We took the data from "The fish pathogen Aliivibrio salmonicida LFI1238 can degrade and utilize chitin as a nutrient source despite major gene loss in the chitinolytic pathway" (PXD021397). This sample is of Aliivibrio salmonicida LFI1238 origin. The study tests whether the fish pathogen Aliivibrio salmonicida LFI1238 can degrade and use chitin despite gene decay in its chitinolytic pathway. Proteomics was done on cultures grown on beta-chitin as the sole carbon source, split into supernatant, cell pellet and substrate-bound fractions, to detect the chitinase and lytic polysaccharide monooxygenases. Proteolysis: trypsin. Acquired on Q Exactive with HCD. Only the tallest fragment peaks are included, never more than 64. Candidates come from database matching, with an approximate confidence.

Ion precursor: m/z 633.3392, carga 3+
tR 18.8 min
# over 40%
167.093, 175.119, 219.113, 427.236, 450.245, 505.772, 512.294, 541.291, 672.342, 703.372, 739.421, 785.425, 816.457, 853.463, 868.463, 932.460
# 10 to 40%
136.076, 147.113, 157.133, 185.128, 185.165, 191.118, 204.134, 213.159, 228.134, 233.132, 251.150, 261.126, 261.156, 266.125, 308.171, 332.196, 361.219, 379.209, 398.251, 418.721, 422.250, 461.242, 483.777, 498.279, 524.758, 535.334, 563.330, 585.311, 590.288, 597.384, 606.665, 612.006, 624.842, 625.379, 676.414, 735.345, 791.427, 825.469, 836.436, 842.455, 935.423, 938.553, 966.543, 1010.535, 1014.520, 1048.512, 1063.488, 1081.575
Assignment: RIQNLNNIM(+15.99)ISSHSVR (99%)
Calculated monoisotopic mass: 1896.9952 Da | Matched intensity: 44% | Bond coverage: 12 of 15 | From protein: Exported protein, putative phage protein (VSAL_I0775, B6EH31) | Protein positions: 28-43 | Taxon: Aliivibrio salmonicida | Observed mass: 1896.996 Da | Residues whose order the peaks leave open: R1-Q3, S14-V15
Fragment assignments:
672.342  y6+
853.463  b7+
785.425  y7+
868.463  y8-CH4SO+
175.119  y1+
427.236  b7++
739.421  b6+
932.460  y8+
512.294  b4+
191.118  b3-NH3++
585.311  y5+
625.379  b5+
418.721  b7-NH3++
398.251  b3+
966.543  b8+
461.242  internal-IM(+15.99)IS
938.553  a8+
612.006  p-CH4SO+++
836.436  b7-NH3+
361.219  y3+
825.469  a7+
483.777  b8++
597.384  a5+
498.279  y4+